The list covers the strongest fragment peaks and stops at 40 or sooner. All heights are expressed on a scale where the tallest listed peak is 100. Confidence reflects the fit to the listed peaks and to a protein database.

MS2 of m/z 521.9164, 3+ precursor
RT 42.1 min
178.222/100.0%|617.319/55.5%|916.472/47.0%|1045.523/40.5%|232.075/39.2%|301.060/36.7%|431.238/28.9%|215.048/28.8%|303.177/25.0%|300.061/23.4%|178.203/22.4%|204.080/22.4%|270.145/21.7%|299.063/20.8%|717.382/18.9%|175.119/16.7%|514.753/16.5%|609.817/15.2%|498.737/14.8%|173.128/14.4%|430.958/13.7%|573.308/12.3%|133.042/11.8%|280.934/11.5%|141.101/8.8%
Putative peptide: AC(cam)STVEGK(gg)WQQR (very strong)
Modifications: carbamidomethylation on C2 and a diglycine remnant of ubiquitin on K8
Precursor mass error: +0.9 ppm
Explained intensity: 46%
Bond coverage: 7 of 11
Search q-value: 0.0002
Protein match: BRCA1-A complex subunit RAP80 (UIMC1, Q96RL1)
Position in protein: 600-611
Protein's organism: Homo sapiens
Observed mass: 1562.727 Da
Order not shown by the fragments: A1-C2, S3-V5, G7-K8
Interpreted peaks:
mz,ion
133.04,immonium C(cam)
175.12,y1
204.08,a2
232.08,b2
303.18,y2
431.24,y3
514.75,y7-NH3^2
617.32,y4
916.47,y6
1045.52,y7

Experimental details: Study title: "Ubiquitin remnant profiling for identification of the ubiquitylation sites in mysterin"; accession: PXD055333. The sample originates from Homo sapiens. The sample: strain: HEK293T; material: cells; extract: K-ε-GG ubiquitin remnant peptide enrichment. The digest was prepared with trypsin. Measured on Orbitrap Fusion Lumos (HCD).